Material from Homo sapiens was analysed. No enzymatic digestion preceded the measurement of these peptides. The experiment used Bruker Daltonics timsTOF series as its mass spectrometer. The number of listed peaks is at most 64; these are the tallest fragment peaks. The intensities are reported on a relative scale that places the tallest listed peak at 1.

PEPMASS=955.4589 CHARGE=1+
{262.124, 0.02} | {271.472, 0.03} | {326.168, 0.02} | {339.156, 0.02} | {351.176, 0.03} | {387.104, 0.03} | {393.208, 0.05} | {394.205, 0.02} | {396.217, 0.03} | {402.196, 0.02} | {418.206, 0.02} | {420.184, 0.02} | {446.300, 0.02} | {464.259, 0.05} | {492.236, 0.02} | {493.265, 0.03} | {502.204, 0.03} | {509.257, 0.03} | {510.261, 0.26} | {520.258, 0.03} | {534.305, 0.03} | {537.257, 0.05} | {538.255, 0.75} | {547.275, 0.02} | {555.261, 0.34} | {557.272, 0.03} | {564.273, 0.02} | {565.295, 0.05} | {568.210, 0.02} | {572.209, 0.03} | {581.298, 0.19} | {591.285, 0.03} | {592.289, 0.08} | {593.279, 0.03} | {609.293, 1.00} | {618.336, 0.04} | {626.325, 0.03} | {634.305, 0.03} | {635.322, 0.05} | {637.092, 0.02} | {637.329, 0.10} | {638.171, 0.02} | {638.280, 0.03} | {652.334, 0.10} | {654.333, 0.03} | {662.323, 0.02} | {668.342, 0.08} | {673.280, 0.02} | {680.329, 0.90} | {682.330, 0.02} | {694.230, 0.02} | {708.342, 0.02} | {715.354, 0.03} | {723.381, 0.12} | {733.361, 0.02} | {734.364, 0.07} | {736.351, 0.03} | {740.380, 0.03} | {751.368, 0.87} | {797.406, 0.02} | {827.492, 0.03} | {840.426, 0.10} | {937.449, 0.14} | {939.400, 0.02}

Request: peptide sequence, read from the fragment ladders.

The neutral mass is 954.452 Da for the 1+ precursor at m/z 955.4589.

From a start of water plus a proton (19.018), the y ions read from the C-terminal end:
y? 418.206: +399.188 = residues not identified by this step
y? 555.261: +137.055 = H
y? 668.342: +113.081 = L/I
y? 840.426: +172.084 = a gap that could be A + T
MH+ minus the last y ion: 115.03 = D

We read the b series from the N-terminus, starting from a proton (1.007):
b? 538.255: +537.248 = residues not identified by this step
b? 609.293: +71.038 = A
b? 680.329: +71.036 = A
b? 751.368: +71.039 = A
Whole peptide (MH+, less water) minus the last b ion: 186.08 = W

Together the steps give D{172.084}LHAAAW, with each open stretch written as its mass. L = Leu or Ile.

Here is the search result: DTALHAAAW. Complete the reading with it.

172.084: TA, 172.085 by calculation
Calculated mass 954.456 Da; observed 954.452 Da.

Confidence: 99%
Ions assigned:
m/z 351.176: internal-HAAA
m/z 418.206: y4
m/z 510.261: a5
m/z 538.255: b5
m/z 555.261: y5
m/z 581.298: a6
m/z 591.285: b6-H2O
m/z 609.293: b6
m/z 652.334: a7
m/z 662.323: b7-H2O
m/z 668.342: y6
m/z 680.329: b7
m/z 723.381: a8
m/z 733.361: b8-H2O
m/z 751.368: b8
m/z 840.426: y8
m/z 937.449: precursor-H2O